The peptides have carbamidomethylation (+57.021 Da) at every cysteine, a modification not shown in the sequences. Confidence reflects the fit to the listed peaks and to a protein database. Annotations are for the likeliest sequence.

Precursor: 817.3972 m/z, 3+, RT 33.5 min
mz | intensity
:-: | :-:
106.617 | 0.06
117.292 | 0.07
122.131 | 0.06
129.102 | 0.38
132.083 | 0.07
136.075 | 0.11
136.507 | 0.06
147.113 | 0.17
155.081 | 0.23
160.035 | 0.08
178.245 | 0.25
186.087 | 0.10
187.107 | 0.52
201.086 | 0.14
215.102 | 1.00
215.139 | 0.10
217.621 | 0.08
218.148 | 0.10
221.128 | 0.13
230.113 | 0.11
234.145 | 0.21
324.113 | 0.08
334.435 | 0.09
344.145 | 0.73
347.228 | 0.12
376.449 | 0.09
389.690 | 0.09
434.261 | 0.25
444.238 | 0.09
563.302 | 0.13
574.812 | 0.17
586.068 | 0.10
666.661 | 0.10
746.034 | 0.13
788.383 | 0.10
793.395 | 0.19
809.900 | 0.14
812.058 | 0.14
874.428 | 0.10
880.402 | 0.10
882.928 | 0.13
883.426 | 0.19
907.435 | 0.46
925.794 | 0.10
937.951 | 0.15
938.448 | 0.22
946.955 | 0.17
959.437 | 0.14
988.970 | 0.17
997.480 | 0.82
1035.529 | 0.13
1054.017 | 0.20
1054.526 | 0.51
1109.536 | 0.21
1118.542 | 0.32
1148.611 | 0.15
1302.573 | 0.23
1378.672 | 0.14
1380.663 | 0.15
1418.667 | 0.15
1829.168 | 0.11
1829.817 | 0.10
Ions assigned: no ion series assigned
Shortlist: no peptide assigned
Neutral mass: 2449.170 Da

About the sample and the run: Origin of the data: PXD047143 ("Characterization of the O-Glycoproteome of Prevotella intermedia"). Organism(s): Prevotella intermedia ATCC 25611 = DSM 20706. Recorded for this sample: strain: ATCC 25611. Enzyme: trypsin. MS instrument: Orbitrap Fusion Lumos.